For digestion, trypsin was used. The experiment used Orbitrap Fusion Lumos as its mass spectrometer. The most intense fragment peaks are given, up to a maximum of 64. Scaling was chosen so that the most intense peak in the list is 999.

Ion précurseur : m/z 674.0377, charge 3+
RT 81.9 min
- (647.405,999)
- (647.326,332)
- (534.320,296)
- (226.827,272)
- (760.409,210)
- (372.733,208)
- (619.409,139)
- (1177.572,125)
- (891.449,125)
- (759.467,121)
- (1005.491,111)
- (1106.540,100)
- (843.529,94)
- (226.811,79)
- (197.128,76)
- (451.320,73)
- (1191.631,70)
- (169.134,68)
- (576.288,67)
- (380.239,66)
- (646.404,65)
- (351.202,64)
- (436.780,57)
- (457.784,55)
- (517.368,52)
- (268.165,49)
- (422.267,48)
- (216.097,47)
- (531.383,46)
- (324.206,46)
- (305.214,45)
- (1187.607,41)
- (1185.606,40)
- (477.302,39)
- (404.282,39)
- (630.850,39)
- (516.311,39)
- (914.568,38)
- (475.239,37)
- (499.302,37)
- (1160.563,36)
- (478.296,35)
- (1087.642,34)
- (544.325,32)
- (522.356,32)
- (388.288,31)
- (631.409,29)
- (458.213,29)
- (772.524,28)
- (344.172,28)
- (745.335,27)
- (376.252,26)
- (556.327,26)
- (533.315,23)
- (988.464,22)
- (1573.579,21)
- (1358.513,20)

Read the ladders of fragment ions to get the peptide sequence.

The precursor, m/z 674.0377 with charge state 3+, has neutral mass 2019.091 Da.

We read the y series from the C-terminus, starting from water plus a proton (19.018):
y? 475.239: +456.221 = a gap (residues unknown)
y? 576.288: +101.049 = T
y? 647.326: +71.038 = A
y? 760.409: +113.083 = L/I
y? 891.449: +131.040 = M
y? 1005.491: +114.042 = N
y? 1106.540: +101.049 = T
y? 1177.572: +71.032 = A
Whole peptide (MH+) minus the last y ion: 842.53 = a gap (residues unknown)

Take a proton (1.007) as the start and read the b series from the N-terminus:
b1 376.252: +375.245 = A with the terminal +304.21
b2 477.302: +101.050 = T
b3 534.320: +57.018 = G
b4 647.405: +113.085 = L/I
b6 843.529: +196.124 = a gap that fits P + V (order open)
b7 914.568: +71.039 = A

That gives (tmtpro)-ATGL[196.124 Da]ATNMLAT[456.221 Da]; these steps do not settle the rest. Any L could be I.

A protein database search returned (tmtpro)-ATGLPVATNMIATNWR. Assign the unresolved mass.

Gap 196.124 -> PV (196.121)
Gap 456.221 -> NWR (456.223)
Peptide mass: 2019.090 Da (calculated).

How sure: 99%
Labelled peaks:
  169.134 internal PV-28
  197.128 internal PV
  216.097 internal TN
  268.165 internal GLP
  305.214 cleaved tag
  344.172 y2-17
  376.252 b1
  458.213 y3-17
  475.239 y3
  477.302 b2
  516.311 b3-18
  534.320 b3
  576.288 y4
  619.409 a4
  647.326 y5
  647.405 b4
  760.409 y6
  843.529 b6
  891.449 y7
  914.568 b7
  988.464 y8-17
  1005.491 y8
  1106.540 y9
  1160.563 y10-17
  1177.572 y10